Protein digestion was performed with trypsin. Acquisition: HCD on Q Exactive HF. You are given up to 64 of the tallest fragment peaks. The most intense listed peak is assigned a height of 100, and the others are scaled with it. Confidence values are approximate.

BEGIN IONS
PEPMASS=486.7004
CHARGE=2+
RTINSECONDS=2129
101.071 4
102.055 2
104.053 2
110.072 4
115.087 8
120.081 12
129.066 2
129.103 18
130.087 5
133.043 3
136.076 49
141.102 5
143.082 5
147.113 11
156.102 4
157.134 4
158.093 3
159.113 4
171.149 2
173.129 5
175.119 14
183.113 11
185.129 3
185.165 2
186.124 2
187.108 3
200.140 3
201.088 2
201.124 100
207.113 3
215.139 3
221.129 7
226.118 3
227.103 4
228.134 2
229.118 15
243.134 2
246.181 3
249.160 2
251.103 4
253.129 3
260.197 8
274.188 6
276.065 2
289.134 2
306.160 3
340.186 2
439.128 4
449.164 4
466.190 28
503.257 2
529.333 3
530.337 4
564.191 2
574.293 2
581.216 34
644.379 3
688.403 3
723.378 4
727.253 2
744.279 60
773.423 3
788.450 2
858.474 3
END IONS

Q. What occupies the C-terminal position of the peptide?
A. R (arginine).

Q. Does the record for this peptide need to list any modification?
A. Yes, it is modified: carbamidomethylation on C5.

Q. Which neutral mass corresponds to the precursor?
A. Neutral mass = 2 × (m/z − 1.00728) = 971.386 Da.

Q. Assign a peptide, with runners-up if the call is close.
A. DLYDC(+57.02)MR (99%)

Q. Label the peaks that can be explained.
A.
201.124 a2
744.279 y5
136.076 imm. Y
581.216 y4
466.190 y3
229.118 b2
175.119 y1
439.128 int YDC(+57.02)
449.164 y3-NH3
306.160 y2
133.043 imm. C(cam)
158.093 y1-NH3
276.065 int DC(+57.02)
289.134 y2-NH3
727.253 y5-NH3
104.053 imm. M
564.191 y4-NH3

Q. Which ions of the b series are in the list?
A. b2.

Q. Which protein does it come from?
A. Uncharacterized protein LOC116303925 (LOC116303925, A0A6P8IT01, Actinia tenebrosa), residues 46 to 52.

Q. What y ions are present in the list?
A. y1, y2, y3, y4 and y5.

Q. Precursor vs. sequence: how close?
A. Using the theoretical m/z of 486.6993, one obtains an error of +2.2 ppm.